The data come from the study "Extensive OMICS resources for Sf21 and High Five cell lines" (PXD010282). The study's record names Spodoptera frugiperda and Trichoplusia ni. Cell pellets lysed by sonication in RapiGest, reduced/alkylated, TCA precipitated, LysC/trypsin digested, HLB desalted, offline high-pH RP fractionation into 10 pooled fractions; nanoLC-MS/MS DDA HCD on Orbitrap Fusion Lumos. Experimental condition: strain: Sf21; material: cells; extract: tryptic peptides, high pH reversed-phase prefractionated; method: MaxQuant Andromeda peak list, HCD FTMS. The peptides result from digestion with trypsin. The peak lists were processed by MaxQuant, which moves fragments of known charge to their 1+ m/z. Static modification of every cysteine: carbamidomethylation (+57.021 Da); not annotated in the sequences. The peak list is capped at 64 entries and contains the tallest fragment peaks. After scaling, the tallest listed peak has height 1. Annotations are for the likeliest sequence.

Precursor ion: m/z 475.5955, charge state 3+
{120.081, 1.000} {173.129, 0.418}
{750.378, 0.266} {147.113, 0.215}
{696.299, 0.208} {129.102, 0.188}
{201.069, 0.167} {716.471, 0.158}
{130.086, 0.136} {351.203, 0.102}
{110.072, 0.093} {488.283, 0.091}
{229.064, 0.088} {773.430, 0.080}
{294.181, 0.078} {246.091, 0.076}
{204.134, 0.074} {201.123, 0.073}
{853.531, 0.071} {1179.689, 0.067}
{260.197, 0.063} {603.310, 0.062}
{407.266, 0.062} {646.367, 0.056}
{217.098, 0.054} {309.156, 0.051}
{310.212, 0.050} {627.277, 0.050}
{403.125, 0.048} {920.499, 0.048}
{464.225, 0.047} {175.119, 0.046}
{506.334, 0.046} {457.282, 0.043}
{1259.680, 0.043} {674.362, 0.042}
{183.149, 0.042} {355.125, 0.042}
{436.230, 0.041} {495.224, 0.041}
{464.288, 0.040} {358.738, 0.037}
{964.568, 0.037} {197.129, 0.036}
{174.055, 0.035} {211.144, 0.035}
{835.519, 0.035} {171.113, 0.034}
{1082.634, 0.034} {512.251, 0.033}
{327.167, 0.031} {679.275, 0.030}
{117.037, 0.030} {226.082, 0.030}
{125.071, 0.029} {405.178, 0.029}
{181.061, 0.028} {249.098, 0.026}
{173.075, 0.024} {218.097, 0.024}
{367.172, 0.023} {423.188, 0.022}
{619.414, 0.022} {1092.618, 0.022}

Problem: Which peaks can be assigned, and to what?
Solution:
m/z 147.11: y1 +K
m/z 260.20: y2 +L
m/z 407.27: y3 +F
m/z 204.13: y3^2
m/z 506.33: y4 +V
m/z 619.41: y5 +I
m/z 310.21: y5^2
m/z 716.47: y6 +P
m/z 358.74: y6^2
m/z 853.53: y7 +H
m/z 1082.63: y9 +TQ
m/z 1179.69: y10 +P
m/z 246.09: b2 +MN
m/z 129.10: y1-H2O
m/z 130.09: y1-NH3
m/z 964.57: y8-NH3
m/z 229.06: b2-NH3
m/z 218.10: a2
m/z 183.15: internal PI-CO
m/z 211.14: internal PI
m/z 309.16: internal PTQ-H2O
m/z 327.17: internal PTQ
m/z 367.17: internal TQH
m/z 457.28: internal PIVF
m/z 464.23: internal PTQH
m/z 674.36: internal PTQHPI
m/z 110.07: H immonium
m/z 120.08: F immonium

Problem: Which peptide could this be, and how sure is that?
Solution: MNPTQHPIVFLK (confidence 99%)

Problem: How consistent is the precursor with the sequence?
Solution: From the calculated m/z, 475.5955, an error of +0.1 ppm follows.

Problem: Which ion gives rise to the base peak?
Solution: The peak at m/z 120.081 comes from F immonium, that is, the immonium ion of phenylalanine.